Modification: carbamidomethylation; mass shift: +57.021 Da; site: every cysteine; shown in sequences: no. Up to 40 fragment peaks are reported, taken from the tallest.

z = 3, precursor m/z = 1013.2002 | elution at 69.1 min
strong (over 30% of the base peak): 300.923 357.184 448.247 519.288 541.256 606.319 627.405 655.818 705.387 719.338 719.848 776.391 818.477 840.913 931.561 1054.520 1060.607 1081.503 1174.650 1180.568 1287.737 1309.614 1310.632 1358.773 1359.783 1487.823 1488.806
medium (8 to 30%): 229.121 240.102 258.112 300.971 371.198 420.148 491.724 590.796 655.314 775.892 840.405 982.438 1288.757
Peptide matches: {"ALHGQASDSDVVEQLEAINEIIVSATAEK": "high, 99%"}
Calculated monoisotopic mass: 3036.5251 Da; Precursor mass error: +17.6 ppm; Intensity explained: 78%; Bonds covered: 16 of 28; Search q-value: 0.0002
Fragment ions: 229.12 = internal-VE, 240.10 = internal-EQ-H2O, 258.11 = internal-EQ, 357.18 = internal-VEQ, 371.20 = internal-EQL, 448.25 = y4, 491.72 = b10++, 519.29 = y5, 541.26 = b11++, 590.80 = b12++, 606.32 = y6, 655.31 = b13++, 655.82 = b13++ iso1, 705.39 = y7, 719.34 = b14++, 775.89 = b15++, 776.39 = b15++ iso1, 818.48 = y8, 840.41 = b16++, 840.91 = b16++ iso1, 931.56 = y9, 982.44 = b10, 1060.61 = y10, 1081.50 = b11, 1174.65 = y11, 1180.57 = b12, 1287.74 = y12, 1309.61 = b13, 1358.77 = y13, 1359.78 = y13 iso1, 1487.82 = y14

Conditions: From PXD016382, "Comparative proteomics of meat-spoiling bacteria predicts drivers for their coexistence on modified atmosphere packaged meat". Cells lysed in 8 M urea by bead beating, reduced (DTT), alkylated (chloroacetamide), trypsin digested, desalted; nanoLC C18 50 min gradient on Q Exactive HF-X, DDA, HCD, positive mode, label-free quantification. The sample: material: bacterial cells; medium: meat simulation medium; time: exponential growth phase. Protein digestion was performed with trypsin. Mass spectrometer Q Exactive HF-X, fragmentation HCD.